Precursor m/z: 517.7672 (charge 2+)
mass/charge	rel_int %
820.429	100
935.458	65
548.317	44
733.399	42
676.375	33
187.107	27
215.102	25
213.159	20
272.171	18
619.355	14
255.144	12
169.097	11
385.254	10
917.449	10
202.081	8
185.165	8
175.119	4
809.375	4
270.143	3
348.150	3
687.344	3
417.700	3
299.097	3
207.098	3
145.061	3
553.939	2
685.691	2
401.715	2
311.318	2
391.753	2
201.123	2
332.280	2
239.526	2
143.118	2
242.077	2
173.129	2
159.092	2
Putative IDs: {"VDSGGAYLPR": "99%"}
Formula: C45H71N13O15
Share of listed intensity explained: 84%
Protein match: Methylcrotonoyl-CoA carboxylase beta chain, mitochondrial (MCCC2, Q9HCC0)
Taxon: Homo sapiens
Termini: one end was not made by the enzyme
Peak assignments:
820.429: y8
935.458: y9
548.317: y4
733.399: y7
676.375: y6
187.107: a2
215.102: b2
272.171: y2
619.355: y5
255.144: y2-NH3
385.254: y3
917.449: y9-H2O
202.081: internal-SGG
175.119: y1
145.061: internal-SG
401.715: y8-H2O^2

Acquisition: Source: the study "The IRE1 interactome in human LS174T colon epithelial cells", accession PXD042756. The sample comes from Homo sapiens. Recorded for this sample: strain: LS174T; material: colon epithelial cell line. Cleaved with trypsin. The data come from Q Exactive. Charge deconvolution was applied to those fragments whose charge was readable.